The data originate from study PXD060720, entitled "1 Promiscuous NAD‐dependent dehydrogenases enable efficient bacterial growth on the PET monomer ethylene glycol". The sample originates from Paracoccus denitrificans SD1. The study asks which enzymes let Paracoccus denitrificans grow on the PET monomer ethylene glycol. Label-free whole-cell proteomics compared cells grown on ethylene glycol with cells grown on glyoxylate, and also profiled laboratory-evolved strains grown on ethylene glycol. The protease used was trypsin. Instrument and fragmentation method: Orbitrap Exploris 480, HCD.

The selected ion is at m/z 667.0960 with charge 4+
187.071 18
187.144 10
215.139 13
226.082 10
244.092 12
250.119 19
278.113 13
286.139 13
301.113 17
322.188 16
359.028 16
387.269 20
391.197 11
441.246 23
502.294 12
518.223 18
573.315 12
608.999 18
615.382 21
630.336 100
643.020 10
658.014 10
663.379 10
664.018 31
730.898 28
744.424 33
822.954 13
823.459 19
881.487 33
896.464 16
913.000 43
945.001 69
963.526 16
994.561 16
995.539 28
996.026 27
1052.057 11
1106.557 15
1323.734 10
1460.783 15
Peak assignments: {"187.07": "GE internal", "187.14": "LT-CO internal", "215.14": "LT internal", "226.08": "EN-H2O internal", "244.09": "EN internal", "250.12": "NY-CO internal", "278.11": "NY internal", "286.14": "b3", "301.11": "GEN internal", "322.19": "AIH internal", "387.27": "y3", "391.20": "NYL internal", "441.25": "y7²⁺", "502.29": "y4", "615.38": "y5", "630.34": "y16³⁺", "664.02": "y17³⁺", "730.90": "y12²⁺", "744.42": "y6", "822.95": "y14²⁺", "823.46": "y14²⁺ 13C", "881.49": "y7", "896.46": "y15²⁺", "913.00": "y16-CH4SO²⁺", "945.00": "y16²⁺", "963.53": "y17-CH4SO²⁺", "994.56": "y8", "995.54": "y17²⁺", "1052.06": "y18²⁺", "1323.73": "y11", "1460.78": "y12"}
Peptide matches:
- VGENYLTPM[+15.9949]AIHDTLIHEIDVLR - 0.99
Precursor mass error: -1.2 ppm; Matched intensity: 84%; Bonds covered: 14 of 22